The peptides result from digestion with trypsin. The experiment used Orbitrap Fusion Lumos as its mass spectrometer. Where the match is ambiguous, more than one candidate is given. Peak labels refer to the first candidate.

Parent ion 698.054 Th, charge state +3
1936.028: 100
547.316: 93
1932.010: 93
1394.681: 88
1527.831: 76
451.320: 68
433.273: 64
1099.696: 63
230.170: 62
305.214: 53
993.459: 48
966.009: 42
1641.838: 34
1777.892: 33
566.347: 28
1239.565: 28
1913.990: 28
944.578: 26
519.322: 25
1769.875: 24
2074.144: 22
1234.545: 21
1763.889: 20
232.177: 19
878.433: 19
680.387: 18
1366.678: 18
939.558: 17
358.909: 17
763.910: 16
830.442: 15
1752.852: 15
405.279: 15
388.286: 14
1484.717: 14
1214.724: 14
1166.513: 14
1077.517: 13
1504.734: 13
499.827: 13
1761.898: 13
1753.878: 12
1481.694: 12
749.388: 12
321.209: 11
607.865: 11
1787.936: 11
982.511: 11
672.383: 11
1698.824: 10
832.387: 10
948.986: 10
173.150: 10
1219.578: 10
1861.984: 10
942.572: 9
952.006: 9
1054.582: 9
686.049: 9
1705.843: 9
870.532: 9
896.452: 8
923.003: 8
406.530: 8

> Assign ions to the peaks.
451.320 is y1, 566.347 is y2, 499.827 is y3^2, 1099.696 is y4, 1214.724 is y5, 607.865 is y5^2, 672.383 is y6^2, 830.442 is y8^2, 433.273 is b1, 547.316 is b2, 749.388 is b3, 878.433 is b4, 993.459 is b5, 763.910 is b7^2, 1641.838 is b8, 1527.831 is y7-H2O, 405.279 is a1, 519.322 is a2, 305.214 is intact tag

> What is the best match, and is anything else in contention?
[TMTpro]-QNW[Oxidation]EDTK[TMTpro]DK[TMTpro]
Assignment confidence: 90%